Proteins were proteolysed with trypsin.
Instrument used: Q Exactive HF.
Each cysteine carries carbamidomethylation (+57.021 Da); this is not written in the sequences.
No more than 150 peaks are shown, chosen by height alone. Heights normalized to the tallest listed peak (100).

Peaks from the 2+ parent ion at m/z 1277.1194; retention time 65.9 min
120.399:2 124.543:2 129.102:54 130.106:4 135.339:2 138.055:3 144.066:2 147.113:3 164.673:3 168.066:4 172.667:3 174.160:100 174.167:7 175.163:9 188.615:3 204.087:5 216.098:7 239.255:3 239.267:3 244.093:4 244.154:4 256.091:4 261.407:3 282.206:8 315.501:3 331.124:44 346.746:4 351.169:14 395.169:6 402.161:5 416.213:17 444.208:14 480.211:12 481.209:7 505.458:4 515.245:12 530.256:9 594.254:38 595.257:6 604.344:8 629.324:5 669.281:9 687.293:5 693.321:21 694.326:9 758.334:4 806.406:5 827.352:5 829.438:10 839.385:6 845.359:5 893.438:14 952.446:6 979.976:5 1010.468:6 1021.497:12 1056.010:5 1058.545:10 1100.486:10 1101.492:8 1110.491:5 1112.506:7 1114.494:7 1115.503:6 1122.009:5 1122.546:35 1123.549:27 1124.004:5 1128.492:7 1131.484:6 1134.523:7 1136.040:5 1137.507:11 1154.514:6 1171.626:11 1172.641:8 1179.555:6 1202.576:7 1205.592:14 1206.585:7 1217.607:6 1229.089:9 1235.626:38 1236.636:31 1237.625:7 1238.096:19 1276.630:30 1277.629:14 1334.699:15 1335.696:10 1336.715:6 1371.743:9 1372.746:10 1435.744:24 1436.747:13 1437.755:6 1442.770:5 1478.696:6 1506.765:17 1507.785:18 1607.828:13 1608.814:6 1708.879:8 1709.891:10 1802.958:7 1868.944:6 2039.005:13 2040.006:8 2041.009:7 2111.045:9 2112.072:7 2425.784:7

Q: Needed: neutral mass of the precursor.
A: Take the m/z, subtract 1.00728, multiply what remains by 2, and you get 2552.224 Da.

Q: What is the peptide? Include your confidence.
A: {"TNDIAGDGTTTATVLTQSIVNEGM[Oxidation]K": "99%"}

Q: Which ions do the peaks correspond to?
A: 147.113 -> y1; 351.169 -> y3; 480.211 -> y4; 594.254 -> y5; 693.321 -> y6; 806.406 -> y7; 893.438 -> y8; 1021.497 -> y9; 1122.546 -> y10; 1235.626 -> y11; 1334.699 -> y12; 1435.744 -> y13; 1607.828 -> y15; 1708.879 -> y16; 2039.005 -> y20; 216.098 -> b2; 331.124 -> b3; 444.208 -> b4; 515.245 -> b5; 687.293 -> b7; 845.359 -> b9; 129.102 -> y1-H2O; 530.256 -> y5-CH4SO; 629.324 -> y6-CH4SO; 829.438 -> y8-CH4SO; 1058.545 -> y10-CH4SO; 1171.626 -> y11-CH4SO; 1217.607 -> y11-H2O; 1371.743 -> y13-CH4SO; 669.281 -> b7-H2O; 827.352 -> b9-H2O; 1100.486 -> b12-H2O; 416.213 -> a4; 244.093 -> int(NE); 130.106 -> y1-H2O 13C; 595.257 -> y5 13C; 694.326 -> y6 13C; 1101.492 -> b12-H2O 13C; 1123.549 -> y10 13C; 1236.636 -> y11 13C; 1335.696 -> y12 13C; 1372.746 -> y13-CH4SO 13C; 1436.747 -> y13 13C; 1437.755 -> y13 13C2; 1709.891 -> y16 13C; 2040.006 -> y20 13C; 2041.009 -> y20 13C2

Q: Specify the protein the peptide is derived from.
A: Chaperonin GroEL (groEL, Q88YM5, Lactiplantibacillus plantarum), residues 80 to 104.